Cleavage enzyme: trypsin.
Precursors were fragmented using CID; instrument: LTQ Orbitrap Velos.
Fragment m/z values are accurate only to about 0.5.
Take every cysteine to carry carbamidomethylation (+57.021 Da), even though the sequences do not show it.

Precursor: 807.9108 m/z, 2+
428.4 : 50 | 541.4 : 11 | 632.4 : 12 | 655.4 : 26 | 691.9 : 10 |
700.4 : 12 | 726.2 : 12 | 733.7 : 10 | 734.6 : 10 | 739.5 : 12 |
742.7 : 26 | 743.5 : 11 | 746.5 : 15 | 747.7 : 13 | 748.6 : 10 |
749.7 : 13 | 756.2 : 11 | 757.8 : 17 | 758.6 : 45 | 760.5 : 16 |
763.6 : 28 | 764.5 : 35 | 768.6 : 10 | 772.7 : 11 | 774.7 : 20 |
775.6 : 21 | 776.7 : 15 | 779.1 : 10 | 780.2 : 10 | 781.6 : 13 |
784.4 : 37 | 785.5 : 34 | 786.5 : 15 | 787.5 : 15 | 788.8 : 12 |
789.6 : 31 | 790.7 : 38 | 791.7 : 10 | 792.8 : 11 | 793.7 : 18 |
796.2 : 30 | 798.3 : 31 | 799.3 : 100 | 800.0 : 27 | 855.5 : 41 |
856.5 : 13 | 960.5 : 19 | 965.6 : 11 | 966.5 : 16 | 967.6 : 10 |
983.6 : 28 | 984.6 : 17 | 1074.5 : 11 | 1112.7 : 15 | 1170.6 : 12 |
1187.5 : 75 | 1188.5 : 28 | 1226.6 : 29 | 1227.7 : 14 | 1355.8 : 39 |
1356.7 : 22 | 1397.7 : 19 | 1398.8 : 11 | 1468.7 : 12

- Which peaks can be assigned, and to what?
  y4+ (428.4); y5+ +L (541.4); y6+ +N (655.4); y7+ +E (784.4); y8+ +A (855.5); y9+ +Q (983.6); y10+ +E (1112.7); y11+ +N (1226.6); y12+ +E (1355.8); y13++ +K (742.7); b5+ (632.4); b6+ +Q (760.5); b8+ +AE (960.5); b9+ +N (1074.5); b10+ +L (1187.5); b12+ +PI (1397.7); b13+ +A (1468.7); y9-H2O+ (965.6); y9-NH3+ (966.5); b10-NH3+ (1170.6); p-H2O++ (799.3); y8+ isotope (856.5); y9-NH3+ isotope (967.6); y9+ isotope (984.6); b10+ isotope (1188.5); y11+ isotope (1227.7); y12+ isotope (1356.7); b12+ isotope (1398.8)

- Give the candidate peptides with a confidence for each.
  MKENEQAENLPIAK
Assignment confidence: high
Alternative assignments: -

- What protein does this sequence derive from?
  Methionine--tRNA ligase (metG, Q44951), residues 550 to 563.

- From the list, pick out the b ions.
  b5, b6, b8, b9, b10, b12 and b13.

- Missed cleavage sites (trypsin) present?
  1, after K2.